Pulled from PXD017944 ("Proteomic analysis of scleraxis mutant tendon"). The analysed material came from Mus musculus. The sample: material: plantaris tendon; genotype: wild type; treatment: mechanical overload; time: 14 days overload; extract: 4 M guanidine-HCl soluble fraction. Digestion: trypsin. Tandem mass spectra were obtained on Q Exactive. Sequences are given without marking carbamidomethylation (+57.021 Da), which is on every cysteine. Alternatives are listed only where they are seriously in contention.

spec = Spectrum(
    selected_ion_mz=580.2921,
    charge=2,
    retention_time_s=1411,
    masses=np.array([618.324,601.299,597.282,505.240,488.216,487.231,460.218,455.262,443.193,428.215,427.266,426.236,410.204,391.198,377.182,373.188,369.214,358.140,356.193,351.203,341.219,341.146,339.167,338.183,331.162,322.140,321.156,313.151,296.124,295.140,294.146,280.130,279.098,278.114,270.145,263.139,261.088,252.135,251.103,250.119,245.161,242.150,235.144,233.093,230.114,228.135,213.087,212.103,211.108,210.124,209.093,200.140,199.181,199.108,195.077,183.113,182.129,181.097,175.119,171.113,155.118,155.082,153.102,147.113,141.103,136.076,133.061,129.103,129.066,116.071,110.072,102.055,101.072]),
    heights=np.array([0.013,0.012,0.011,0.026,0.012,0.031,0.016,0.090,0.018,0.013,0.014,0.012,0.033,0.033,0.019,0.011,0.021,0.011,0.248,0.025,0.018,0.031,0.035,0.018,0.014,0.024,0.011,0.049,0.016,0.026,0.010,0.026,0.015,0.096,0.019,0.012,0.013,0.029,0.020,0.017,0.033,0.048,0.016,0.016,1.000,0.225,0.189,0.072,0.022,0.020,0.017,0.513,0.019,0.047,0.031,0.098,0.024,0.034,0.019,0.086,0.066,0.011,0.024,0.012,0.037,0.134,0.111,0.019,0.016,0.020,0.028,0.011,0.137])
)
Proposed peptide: NIQVYNPTPN
ID confidence: confident, 99%
Modifications: none; Precursor mass error: +2.3 ppm; Explained intensity: 79%; Cleavages seen: 8 of 9; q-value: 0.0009; Protein: Collagen alpha-1(XII) chain (Col12a1, Q60847); Position in protein: 1941-1950; Specificity: one end was not made by the enzyme
Fragment assignments: 230.114 (y2), 200.140 (a2), 356.193 (b3), 228.135 (b2), 213.087 (y2-NH3), 101.072 (imm Q), 136.076 (imm Y), 133.061 (y1), 278.114 (internal YN), 455.262 (b4), 171.113 (internal PT-CO), 212.103 (y2-H2O), 313.151 (y3-H2O), 242.150 (internal IQ), 199.108 (internal PT), 339.167 (b3-NH3), 181.097 (internal PT-H2O), 391.198 (internal QVY), 410.204 (y4-H2O), 505.240 (internal QVYN), 211.108 (b2-NH3), 210.124 (b2-H2O), 377.182 (internal VYN), 341.219 (internal IQV), 338.183 (b3-H2O), 250.119 (internal YN-CO), 235.144 (internal VY-CO), 331.162 (y3), 427.266 (a4), 618.324 (b5), 428.215 (y4), 263.139 (internal VY), 601.299 (b5-NH3)